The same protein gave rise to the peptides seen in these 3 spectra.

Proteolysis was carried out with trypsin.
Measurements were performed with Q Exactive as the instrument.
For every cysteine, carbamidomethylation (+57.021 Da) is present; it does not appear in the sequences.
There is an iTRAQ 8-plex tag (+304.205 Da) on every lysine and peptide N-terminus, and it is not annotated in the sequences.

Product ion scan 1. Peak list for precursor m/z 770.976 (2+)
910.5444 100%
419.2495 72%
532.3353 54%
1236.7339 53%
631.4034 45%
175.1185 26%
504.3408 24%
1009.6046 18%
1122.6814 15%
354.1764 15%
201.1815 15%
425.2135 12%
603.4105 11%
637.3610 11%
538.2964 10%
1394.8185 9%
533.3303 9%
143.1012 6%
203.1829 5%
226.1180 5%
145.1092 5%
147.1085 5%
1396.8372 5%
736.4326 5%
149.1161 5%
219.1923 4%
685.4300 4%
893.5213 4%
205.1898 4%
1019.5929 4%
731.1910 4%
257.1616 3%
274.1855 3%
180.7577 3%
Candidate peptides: {"NLVPQQALVVR": 0.99}
Fragment annotation:
175.1185 y1
226.1180 PQ internal
257.1616 y2-NH3
274.1855 y2
354.1764 PQQ internal
419.2495 b1
425.2135 PQQA internal
504.3408 a2
532.3353 b2
538.2964 PQQAL internal
603.4105 a3
631.4034 b3
637.3610 PQQALV internal
685.4300 y6
893.5213 y8-NH3
910.5444 y8
1009.6046 y9
1122.6814 y10

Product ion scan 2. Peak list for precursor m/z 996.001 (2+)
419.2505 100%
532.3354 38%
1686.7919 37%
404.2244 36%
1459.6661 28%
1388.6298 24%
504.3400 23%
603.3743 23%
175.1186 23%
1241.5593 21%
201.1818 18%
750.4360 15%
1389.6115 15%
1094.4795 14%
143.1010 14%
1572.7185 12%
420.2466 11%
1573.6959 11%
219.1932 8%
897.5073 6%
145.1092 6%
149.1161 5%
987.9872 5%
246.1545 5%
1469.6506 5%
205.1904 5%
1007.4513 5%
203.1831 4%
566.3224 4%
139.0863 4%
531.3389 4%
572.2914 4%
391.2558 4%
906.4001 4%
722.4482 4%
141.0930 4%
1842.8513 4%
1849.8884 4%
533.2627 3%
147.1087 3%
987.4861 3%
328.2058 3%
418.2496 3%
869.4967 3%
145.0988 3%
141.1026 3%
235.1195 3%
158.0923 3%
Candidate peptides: {"NIAFFSTNCVEGTAR": 0.99}
Fragment annotation:
158.0923 y1-NH3
175.1186 y1
246.1545 y2
391.2558 a1
404.2244 y4
419.2505 b1
504.3400 a2
532.3354 b2
533.2627 y5
603.3743 b3
722.4482 a4
750.4360 b4
897.5073 b5
906.4001 y8
987.4861 p-NH3(2+)
987.9872 p-NH3(2+) M+1
1007.4513 y9
1094.4795 y10
1241.5593 y11
1388.6298 y12
1459.6661 y13
1572.7185 y14

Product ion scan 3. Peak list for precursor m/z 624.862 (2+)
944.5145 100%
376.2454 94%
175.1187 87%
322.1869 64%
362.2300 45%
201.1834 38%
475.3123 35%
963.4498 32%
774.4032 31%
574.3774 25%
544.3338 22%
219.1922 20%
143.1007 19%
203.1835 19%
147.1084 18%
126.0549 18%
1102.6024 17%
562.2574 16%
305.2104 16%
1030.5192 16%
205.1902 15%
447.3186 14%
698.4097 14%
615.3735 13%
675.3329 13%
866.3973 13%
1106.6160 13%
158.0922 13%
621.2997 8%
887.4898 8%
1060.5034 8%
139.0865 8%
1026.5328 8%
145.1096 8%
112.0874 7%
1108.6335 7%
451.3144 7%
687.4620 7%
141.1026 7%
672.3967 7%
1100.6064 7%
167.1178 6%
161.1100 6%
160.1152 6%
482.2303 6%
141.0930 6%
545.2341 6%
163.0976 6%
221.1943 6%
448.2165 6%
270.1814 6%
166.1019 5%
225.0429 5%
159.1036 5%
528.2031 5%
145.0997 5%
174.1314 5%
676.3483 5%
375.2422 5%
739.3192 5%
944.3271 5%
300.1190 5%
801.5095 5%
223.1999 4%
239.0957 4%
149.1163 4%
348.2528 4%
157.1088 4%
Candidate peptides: {"GIVINTGDR": 0.99}
Fragment annotation:
112.0874 Imm-R-NH3
157.1088 y1-H2O
158.0922 y1-NH3
175.1187 y1
305.2104 intact tag
362.2300 b1
447.3186 a2
448.2165 y4
475.3123 b2
545.2341 y5-NH3
562.2574 y5
574.3774 b3
675.3329 y6
687.4620 b4
774.4032 y7
801.5095 b5
887.4898 y8

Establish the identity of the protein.
Na+/K+ ATPase alpha subunit isoform 8 (atp1a1a.4, A0A1W5IQ11).

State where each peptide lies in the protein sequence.
NLVPQQALVVR (29-39), NIAFFSTNCVEGTAR (107-121), GIVINTGDR (122-130).

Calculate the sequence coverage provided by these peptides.
They account for 35 of the protein's 160 residues (22%).